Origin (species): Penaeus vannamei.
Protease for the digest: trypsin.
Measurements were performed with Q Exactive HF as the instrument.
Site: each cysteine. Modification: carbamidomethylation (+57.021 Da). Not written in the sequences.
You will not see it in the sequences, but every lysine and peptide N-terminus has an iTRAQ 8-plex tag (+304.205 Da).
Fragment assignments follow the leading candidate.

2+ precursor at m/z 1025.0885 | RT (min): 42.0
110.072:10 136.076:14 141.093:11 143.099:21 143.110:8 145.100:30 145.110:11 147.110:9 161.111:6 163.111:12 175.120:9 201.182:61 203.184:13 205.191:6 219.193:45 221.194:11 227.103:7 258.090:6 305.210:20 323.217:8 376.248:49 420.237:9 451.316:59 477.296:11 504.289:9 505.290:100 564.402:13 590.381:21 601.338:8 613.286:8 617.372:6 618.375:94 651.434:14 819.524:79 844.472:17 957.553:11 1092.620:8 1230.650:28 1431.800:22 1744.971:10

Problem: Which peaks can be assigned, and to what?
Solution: b2 at 505.290, b3 at 618.375, y5 at 819.524, y1 at 451.316, b1 at 376.248, b9 at 1230.650, y11 at 1431.800, a3 at 590.381, intact tag at 305.210, b5 at 844.472, y3 at 651.434, y2 at 564.402, a2 at 477.296, b6 at 957.553, y8 at 1092.620, int. PELGTD at 613.286, int. PE at 227.103

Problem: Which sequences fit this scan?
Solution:
1. AELPELGTDPASIK | near certain, 99%

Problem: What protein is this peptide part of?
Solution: Talin-1 (C7M84_017128, A0A423SL60), residues 237 to 250.

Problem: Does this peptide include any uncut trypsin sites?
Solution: No.